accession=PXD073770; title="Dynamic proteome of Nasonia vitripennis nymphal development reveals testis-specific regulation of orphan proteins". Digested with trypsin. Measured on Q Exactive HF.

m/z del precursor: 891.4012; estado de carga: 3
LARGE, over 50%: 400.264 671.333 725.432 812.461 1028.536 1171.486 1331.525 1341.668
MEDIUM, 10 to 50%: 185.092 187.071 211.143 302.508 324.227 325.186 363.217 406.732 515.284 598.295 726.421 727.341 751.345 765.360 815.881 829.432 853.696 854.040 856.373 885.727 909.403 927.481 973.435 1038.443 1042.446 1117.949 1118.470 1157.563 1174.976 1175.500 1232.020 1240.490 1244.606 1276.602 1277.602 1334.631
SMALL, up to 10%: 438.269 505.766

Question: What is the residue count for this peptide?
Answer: Residues: 23.

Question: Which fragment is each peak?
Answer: 1341.668 y12 | 812.461 y7 | 725.432 y6 | 671.333 y12²⁺ | 1028.536 y9 | 1331.525 b11 | 1171.486 b10 | 400.264 y3 | 1174.976 y20²⁺ | 211.143 b2 | 927.481 y8 | 751.345 y13²⁺ | 1157.563 y10 | 1244.606 y11 | 1042.446 b9 | 1117.949 y19²⁺ | 853.696 y22³⁺ | 363.217 y6²⁺ | 406.732 y7²⁺ | 515.284 y4 | 727.341 b6 | 885.727 precursor-NH3³⁺ | 815.881 y14²⁺ | 973.435 y17²⁺ | 187.071 int. EG | 856.373 b7 | 324.227 b3 | 185.092 int. PS | 598.295 b5 | 325.186 int. PIN | 505.766 y9-H2O²⁺ | 438.269 b4

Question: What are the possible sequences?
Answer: LPINC[Carbamidomethyl]EEGEEC[Carbamidomethyl]PSETDSPIDRPK
Assignment confidence: 95%